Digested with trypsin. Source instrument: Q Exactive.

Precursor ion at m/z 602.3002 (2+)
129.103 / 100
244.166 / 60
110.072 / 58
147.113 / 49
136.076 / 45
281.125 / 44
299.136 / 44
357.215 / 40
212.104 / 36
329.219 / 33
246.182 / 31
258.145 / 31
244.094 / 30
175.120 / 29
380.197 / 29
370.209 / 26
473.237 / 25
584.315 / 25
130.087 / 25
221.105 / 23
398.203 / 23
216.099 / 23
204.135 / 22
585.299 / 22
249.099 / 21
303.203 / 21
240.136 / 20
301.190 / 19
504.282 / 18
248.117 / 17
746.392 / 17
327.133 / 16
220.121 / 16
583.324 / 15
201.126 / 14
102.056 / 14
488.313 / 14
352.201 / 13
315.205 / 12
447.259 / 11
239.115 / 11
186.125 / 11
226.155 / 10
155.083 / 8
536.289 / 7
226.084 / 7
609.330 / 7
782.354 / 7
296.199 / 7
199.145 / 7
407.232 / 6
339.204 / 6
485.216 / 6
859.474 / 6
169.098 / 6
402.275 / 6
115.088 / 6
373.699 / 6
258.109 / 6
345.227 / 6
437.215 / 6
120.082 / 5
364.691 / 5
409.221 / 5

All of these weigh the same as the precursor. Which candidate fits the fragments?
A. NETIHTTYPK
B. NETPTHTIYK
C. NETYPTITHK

Candidate A, NETIHTTYPK. Count the b and y ions that match: 8 for A, 3 for B and 3 for C.

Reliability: 90%
Fragment assignments: {"E immonium": 102.056, "H immonium": 110.072, "y1-H2O": 129.103, "y1-NH3": 130.087, "Y immonium": 136.076, "y1": 147.113, "a2": 216.099, "b2-H2O": 226.084, "y2-H2O": 226.155, "b2": 244.094, "y2": 244.166, "b3-H2O": 327.133, "int TIH": 352.201, "y6-H2O++": 364.691, "y6++": 373.699, "y3": 407.232, "y9-H2O++": 536.289, "y5": 609.330, "y6": 746.392, "y7": 859.474}